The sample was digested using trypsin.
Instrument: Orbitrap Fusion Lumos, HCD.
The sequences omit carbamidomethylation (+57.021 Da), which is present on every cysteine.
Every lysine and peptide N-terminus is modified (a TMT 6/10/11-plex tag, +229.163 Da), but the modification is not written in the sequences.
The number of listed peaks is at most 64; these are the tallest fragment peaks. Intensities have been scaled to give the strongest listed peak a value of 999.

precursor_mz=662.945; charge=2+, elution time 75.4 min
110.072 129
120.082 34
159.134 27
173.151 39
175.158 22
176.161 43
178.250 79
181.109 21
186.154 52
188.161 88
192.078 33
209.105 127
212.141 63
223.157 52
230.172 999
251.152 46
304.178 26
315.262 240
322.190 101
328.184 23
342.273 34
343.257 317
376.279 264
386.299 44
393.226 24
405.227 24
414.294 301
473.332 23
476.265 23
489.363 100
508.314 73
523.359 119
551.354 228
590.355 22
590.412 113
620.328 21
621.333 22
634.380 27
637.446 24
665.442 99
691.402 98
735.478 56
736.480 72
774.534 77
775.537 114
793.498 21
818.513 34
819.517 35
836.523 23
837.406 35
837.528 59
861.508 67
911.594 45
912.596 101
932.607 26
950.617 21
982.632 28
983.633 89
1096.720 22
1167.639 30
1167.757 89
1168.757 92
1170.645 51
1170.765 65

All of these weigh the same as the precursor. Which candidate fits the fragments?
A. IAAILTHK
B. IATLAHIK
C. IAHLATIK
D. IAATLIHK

C fits best. Per candidate, the matched b and y ions number 5 for A, 7 for B, 11 for C and 5 for D.

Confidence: 99%
Assigned peaks: 110.072 (imm(H)); 230.172 (cleaved tag); 315.262 (a1+); 322.190 (int(AHL)); 343.257 (b1+); 376.279 (y1+); 386.299 (a2+); 393.226 (int(AHLA)); 414.294 (b2+); 489.363 (y2+); 523.359 (a3+); 551.354 (b3+); 590.412 (y3+); 735.478 (b5+); 774.534 (y5+); 818.513 (b6-H2O+); 819.517 (b6-H2O+ iso1); 836.523 (b6+); 911.594 (y6+); 982.632 (y7+)